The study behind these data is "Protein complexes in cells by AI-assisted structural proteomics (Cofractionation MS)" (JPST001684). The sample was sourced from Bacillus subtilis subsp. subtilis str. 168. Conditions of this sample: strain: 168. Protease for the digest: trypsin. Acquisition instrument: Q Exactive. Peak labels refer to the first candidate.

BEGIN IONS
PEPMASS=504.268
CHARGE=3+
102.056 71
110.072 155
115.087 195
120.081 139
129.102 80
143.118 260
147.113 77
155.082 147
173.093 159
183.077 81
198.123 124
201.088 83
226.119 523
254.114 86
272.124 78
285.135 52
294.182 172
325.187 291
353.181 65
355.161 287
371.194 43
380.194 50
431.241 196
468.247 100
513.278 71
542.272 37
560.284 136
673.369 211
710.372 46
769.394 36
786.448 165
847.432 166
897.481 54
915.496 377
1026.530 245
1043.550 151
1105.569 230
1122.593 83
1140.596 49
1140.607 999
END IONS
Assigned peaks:
y1+	147.113
y2+	294.182
y3+	431.241
y4+	560.284
y5+	673.369
y6+	786.448
y7+	915.496
y8+	1043.550
y9+	1140.607
b2+	201.088
b3+	272.124
b4+	371.194
b5+	468.247
y1-H2O+	129.102
y4-H2O+	542.272
y7-H2O+	897.481
y8-NH3+	1026.530
y8-H2O++	513.278
y9-H2O+	1122.593
b2-H2O+	183.077
b3-H2O+	254.114
b4-H2O+	353.181
a1+	102.056
a2+	173.093
int. PQ-CO	198.123
int. PQ	226.119
int. HF	285.135
int. VPQ	325.187
int. PQE	355.161
int. IEH	380.194
int. PQEIIE	710.372
immonium H	110.072
immonium F	120.081
Best candidate: EAAVPQEIIEHFK, probability 99%
Modifications: none
Bond coverage: 11 of 12
From protein: Citrate synthase 2 (citZ, P39120)
Protein positions: 69-81